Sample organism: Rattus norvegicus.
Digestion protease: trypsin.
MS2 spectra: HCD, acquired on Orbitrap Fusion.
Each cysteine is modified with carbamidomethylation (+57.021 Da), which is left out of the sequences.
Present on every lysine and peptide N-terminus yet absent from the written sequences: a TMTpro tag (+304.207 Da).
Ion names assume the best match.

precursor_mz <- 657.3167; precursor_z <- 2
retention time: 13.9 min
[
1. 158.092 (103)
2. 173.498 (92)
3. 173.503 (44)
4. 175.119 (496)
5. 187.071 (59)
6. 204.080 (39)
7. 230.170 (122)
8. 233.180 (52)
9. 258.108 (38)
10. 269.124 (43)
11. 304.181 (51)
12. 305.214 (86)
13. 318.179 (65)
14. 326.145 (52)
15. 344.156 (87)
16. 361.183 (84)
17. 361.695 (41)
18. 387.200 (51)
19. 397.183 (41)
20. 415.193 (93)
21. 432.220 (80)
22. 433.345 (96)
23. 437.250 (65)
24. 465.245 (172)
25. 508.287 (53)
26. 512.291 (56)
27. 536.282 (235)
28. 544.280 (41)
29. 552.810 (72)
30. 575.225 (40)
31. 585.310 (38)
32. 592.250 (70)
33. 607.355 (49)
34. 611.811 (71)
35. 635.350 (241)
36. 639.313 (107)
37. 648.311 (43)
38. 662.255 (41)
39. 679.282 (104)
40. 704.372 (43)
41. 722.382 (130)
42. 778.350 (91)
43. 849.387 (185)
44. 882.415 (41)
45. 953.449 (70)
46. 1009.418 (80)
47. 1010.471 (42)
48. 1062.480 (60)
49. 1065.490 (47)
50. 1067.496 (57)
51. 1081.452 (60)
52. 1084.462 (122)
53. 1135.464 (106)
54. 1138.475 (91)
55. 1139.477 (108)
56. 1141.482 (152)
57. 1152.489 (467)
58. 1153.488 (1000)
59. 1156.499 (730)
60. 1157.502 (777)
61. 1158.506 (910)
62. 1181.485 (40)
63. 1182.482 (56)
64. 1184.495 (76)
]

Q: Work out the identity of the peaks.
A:
| m/z | ion |
|---|---|
| 158.092 | y1-NH3 |
| 175.119 | y1 |
| 258.108 | internal AGE |
| 305.214 | whole tag |
| 344.156 | y3-NH3 |
| 361.183 | y3 |
| 415.193 | y4-NH3 |
| 432.220 | y4 |
| 437.250 | a1 |
| 465.245 | b1 |
| 508.287 | a2 |
| 536.282 | b2 |
| 575.225 | y5-NH3 |
| 592.250 | y5 |
| 607.355 | a3 |
| 635.350 | b3 |
| 648.311 | precursor-H2O 2+ |
| 662.255 | y6-NH3 |
| 679.282 | y6 |
| 704.372 | b4-H2O |
| 722.382 | b4 |
| 778.350 | y7 |
| 849.387 | y8 |
| 882.415 | b5 |
| 953.449 | b6 |
| 1010.471 | b7 |

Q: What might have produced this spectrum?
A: CAVSCAGER (0.99)

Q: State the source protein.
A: Tubulin-specific chaperone E (Tbce, Q5FVQ9), residues 137 to 145 (other genes whose proteins hold it: 1).

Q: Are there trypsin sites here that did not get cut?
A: No missed sites.

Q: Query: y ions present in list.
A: y1, y3, y4, y5, y6, y7 and y8.